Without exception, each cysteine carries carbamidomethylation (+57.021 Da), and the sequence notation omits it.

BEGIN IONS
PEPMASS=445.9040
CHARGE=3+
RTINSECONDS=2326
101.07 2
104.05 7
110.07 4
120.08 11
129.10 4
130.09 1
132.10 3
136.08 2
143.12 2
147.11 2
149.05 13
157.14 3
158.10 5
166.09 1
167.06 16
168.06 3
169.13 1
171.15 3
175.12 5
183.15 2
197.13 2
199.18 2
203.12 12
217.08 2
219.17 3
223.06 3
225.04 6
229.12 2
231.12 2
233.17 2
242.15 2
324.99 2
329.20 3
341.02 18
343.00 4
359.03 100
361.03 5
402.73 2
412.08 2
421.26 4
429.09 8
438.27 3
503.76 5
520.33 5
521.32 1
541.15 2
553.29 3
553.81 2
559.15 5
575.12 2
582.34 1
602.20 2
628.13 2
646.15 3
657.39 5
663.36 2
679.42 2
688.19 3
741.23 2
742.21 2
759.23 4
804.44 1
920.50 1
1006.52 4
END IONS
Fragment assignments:
203.12: a2+
120.08: imm F
104.05: imm M
503.76: y8++
175.12: y1+
520.33: y4+
657.39: y5+
421.26: y3+
110.07: imm H
1006.52: y8+
553.29: y9++
329.20: y5++
231.12: b2+
402.73: y6++
804.44: y6+
Likeliest peptide: MVVSDFHVFVR (confidence 0.99)
Chemical formula: C62H94N16O15S; Mass error: +7.2 ppm; Matched intensity: 22%; Backbone bonds with an ion: 7 of 10; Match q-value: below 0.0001; Protein: Monoglyceride lipase (MGLL, Q99685); Position in protein: 88-98; Stretches of unproven order: M1-V2, S4-D5, F9-V10

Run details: Sample from Homo sapiens. Recorded for this sample: material: kidney biopsy, formalin-fixed paraffin-embedded; clinical group: focal segmental glomerulosclerosis (children). Cleavage enzyme: trypsin. Measured on Q Exactive HF (HCD).